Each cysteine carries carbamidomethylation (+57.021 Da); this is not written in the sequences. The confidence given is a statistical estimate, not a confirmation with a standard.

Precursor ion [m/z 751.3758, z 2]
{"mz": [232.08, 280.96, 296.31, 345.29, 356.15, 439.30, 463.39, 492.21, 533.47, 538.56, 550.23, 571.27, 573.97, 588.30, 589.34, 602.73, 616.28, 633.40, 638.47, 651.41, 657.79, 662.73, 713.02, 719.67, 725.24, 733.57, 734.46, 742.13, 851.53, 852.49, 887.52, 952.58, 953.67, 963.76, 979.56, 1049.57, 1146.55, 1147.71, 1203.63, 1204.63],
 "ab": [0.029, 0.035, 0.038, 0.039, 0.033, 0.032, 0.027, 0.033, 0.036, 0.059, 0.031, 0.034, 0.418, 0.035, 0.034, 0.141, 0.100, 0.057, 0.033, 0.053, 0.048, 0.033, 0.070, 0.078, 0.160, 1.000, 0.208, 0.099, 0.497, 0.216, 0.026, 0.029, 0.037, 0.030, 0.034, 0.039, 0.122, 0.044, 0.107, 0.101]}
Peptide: [+42.0106]-QQGPPTPFDFLGR (confidence 0.85) / anything else (confidence 0.15)
PTMs: acetylation on the N-terminus | Molecular formula: C69H100N18O20 | Calculated monoisotopic mass: 1500.7361 Da | Error: +0.6 ppm | Intensity explained: 49% | Cleavages seen: 8 of 12 | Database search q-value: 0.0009 | Protein match: RelA-associated inhibitor (PPP1R13L, Q8WUF5) | Position in protein: 168-180 | Protein's organism: Homo sapiens | Observed mass: 1500.737 Da | Residues the ladder does not order: Q1-Q2, P7-D9, G12-R13
Peak assignments:
* 232.08 = y2
* 345.29 = y3
* 492.21 = y4
* 851.53 = y7
* 952.58 = y8
* 1049.57 = y9
* 1146.55 = y10
* 573.97 = y10²⁺
* 1203.63 = y11
* 602.73 = y11²⁺
* 356.15 = b3
* 550.23 = b5
* 651.41 = b6
* 633.40 = b6-H2O
* 742.13 = prec-H2O²⁺
* 852.49 = y7 isotope
* 1147.71 = y10 isotope
* 1204.63 = y11 isotope

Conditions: The sample derives from Homo sapiens. The sample was digested using trypsin. Expect fragment mass errors of up to 0.5 m/z.